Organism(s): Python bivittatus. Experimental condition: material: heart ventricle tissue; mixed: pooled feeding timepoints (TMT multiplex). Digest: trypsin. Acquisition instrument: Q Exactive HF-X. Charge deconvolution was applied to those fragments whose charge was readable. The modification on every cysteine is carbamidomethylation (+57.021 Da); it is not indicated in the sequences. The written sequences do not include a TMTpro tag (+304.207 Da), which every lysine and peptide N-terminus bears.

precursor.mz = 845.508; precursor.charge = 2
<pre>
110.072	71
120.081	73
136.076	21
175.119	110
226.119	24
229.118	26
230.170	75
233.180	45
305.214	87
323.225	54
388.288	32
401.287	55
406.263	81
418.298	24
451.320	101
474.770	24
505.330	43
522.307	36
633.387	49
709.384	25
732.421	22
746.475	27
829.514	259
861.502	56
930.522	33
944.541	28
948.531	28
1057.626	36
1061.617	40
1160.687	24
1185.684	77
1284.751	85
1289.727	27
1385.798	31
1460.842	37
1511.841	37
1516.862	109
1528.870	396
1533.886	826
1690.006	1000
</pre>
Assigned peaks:
- y1 +R, 175.12
- y3 +LL, 401.29
- y7, 829.51
- y8 +D, 944.54
- y9 +L, 1057.63
- y10 +Q, 1185.68
- y11 +V, 1284.75
- b1 +T, 406.26
- b2 +V, 505.33
- b3 +Q, 633.39
- b4 +L, 746.48
- b5 +D, 861.50
- b6 +S, 948.53
- b7 +L, 1061.62
- b8 +V, 1160.69
- b9 +E, 1289.73
- b6-H2O, 930.52
- precursor, 1690.01
- whole tag, 305.21
Peptide call: TVQLDSLVELLR [confident, 99%]
PTMs: only the fixed ones
Share of listed intensity explained: 51%
Backbone bonds with an ion: 10 of 11
Species: Python bivittatus
Neutral mass: 1689.001 Da
Residues whose order the peaks leave open: none